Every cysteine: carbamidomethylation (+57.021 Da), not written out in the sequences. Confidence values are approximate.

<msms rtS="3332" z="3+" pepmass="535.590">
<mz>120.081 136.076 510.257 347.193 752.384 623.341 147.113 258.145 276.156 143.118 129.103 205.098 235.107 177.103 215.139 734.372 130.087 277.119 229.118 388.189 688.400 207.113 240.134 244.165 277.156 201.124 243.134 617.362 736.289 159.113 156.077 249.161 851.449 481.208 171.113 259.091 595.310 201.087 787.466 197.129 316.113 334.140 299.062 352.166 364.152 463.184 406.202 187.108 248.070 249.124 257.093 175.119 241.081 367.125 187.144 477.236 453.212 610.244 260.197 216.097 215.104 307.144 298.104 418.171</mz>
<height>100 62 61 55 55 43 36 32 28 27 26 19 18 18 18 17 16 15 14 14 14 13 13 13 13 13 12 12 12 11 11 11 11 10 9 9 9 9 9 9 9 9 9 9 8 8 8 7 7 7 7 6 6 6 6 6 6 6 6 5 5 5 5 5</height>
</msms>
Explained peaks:
* 147.113 = y1 +K
* 276.156 = y2 +E
* 347.193 = y3 +A
* 510.257 = y4 +Y
* 623.341 = y5 +L
* 752.384 = y6 +E
* 851.449 = y7 +V
* 205.098 = b2 +FG
* 352.166 = b3 +F
* 481.208 = b4 +E
* 129.103 = y1-H2O
* 130.087 = y1-NH3
* 258.145 = y2-H2O
* 734.372 = y6-H2O
* 736.289 = b7-H2O
* 177.103 = a2
* 453.212 = a4
* 159.113 = int SV-CO
* 187.108 = int SV
* 201.087 = int AE
* 201.124 = int VE-CO
* 207.113 = int YA-CO
* 215.139 = int EL-CO
* 229.118 = int VE
* 235.107 = int YA
* 241.081 = int EE-H2O
* 243.134 = int EL
* 249.124 = int FE-CO
* 249.161 = int LY-CO
* 259.091 = int EE
* 277.119 = int FE
* 277.156 = int LY
* 298.104 = int EEG-H2O
* 316.113 = int EEG
* 334.140 = int GFE
* 364.152 = int YAE
* 463.184 = int GFEE
* 477.236 = int ELYA
* 120.081 = immonium F
* 136.076 = immonium Y
Putative peptide: FGFEEGSVELYAEK, probability 0.99
PTMs: none
Chemical formula: C74H105N15O25
Share of listed intensity explained: 79%
Backbone bonds with an ion: 10 of 13

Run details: The digestion used trypsin. MS/MS fragmentation: HCD.